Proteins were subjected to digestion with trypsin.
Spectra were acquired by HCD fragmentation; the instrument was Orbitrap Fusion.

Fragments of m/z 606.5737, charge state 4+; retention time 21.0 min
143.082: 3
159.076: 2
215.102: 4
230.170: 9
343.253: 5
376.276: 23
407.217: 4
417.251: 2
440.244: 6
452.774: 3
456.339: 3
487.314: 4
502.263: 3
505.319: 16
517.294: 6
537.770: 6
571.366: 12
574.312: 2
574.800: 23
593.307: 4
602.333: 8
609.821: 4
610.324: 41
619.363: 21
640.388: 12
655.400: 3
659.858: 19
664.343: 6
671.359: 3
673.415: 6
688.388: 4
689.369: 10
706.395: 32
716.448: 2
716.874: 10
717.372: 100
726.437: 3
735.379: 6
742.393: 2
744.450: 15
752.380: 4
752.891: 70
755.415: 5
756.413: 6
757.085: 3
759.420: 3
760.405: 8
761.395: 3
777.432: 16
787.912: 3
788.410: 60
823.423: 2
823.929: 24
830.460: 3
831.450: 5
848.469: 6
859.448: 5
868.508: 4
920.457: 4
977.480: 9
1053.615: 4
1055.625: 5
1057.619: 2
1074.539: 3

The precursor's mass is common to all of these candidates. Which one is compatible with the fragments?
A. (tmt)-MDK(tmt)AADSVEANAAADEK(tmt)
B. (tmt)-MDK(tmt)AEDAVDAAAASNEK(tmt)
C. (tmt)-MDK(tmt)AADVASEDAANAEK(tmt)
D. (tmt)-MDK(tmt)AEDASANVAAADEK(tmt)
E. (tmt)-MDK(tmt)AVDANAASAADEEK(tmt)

Pick B, (tmt)-MDK(tmt)AEDAVDAAAASNEK(tmt).

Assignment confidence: 99%
Interpreted peaks: internal AA = 143.08, internal AS = 159.08, internal VD = 215.10, whole tag = 230.17, y1+ = 376.28, b3++ = 417.25, b4++ = 452.77, y2-H2O+ = 487.31, y2+ = 505.32, b5++ = 517.29, b6++ = 574.80, y3-NH3+ = 602.33, b7++ = 610.32, y3+ = 619.36, b8++ = 659.86, y4-H2O+ = 688.39, y4-NH3+ = 689.37, y4+ = 706.40, b9++ = 717.37, b10++ = 752.89, y5-H2O+ = 759.42, y5-NH3+ = 760.41, y5+ = 777.43, b11++ = 788.41, b12++ = 823.93, y6-H2O+ = 830.46, y6-NH3+ = 831.45, y6+ = 848.47, b13++ = 859.45